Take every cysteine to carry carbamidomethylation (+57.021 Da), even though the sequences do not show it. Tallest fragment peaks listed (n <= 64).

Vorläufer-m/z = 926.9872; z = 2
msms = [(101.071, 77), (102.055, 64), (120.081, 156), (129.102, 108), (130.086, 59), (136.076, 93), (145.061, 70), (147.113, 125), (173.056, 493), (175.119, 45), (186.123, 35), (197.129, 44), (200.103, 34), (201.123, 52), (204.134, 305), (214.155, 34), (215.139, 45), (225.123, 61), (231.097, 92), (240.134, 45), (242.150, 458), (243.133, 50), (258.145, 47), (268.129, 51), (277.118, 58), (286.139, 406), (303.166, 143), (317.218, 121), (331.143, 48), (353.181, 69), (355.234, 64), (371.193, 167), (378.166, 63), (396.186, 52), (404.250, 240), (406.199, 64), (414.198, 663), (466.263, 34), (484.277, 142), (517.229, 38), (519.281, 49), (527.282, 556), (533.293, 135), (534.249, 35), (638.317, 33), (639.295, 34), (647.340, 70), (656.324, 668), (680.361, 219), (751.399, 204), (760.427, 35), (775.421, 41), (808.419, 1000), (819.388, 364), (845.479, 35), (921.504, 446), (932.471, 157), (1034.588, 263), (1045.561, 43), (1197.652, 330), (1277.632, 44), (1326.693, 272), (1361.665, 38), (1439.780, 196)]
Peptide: [Carbamyl]-ELQLEYLLGAFESLGK
How sure: secure
Modified residues: carbamylation on the N-terminus | Monoisotopic mass: 1851.9618 Da | Error: -1.1 ppm | Precursor neutral mass: 1851.960 Da | Residues the ladder does not order: none
Labelled peaks: imm Q = 101.07, imm E = 102.06, imm F = 120.08, y1-H2O = 129.10, y1-NH3 = 130.09, imm Y = 136.08, a1 = 145.06, y1 = 147.11, b1 = 173.06, y2-H2O = 186.12, SL internal = 201.12, y2 = 204.13, LQ-CO internal = 214.16, LE-CO internal = 215.14, LE-H2O internal = 225.12, LQ internal = 242.15, LE internal = 243.13, a2 = 258.15, b2-H2O = 268.13, FE internal = 277.12, b2 = 286.14, y3 = 317.22, QLE-H2O internal = 353.18, LQL internal = 355.23, QLE internal = 371.19, b3-H2O = 396.19, y4 = 404.25, LEY internal = 406.20, b3 = 414.20, LQLE internal = 484.28, LEYL internal = 519.28, b4 = 527.28, y5 = 533.29, b5-H2O = 638.32, b5-NH3 = 639.30, b5 = 656.32, y6 = 680.36, y7 = 751.40, y14-H2O^2+ = 775.42, y8 = 808.42, b6 = 819.39, y9 = 921.50, b7 = 932.47, y10 = 1034.59, b8 = 1045.56, y11 = 1197.65, y12 = 1326.69, y13 = 1439.78

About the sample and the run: Sample origin: Homo sapiens. Sample details: material: cell line; strain: 59M. The peptides come from proteins digested with trypsin. Spectra were acquired by HCD fragmentation.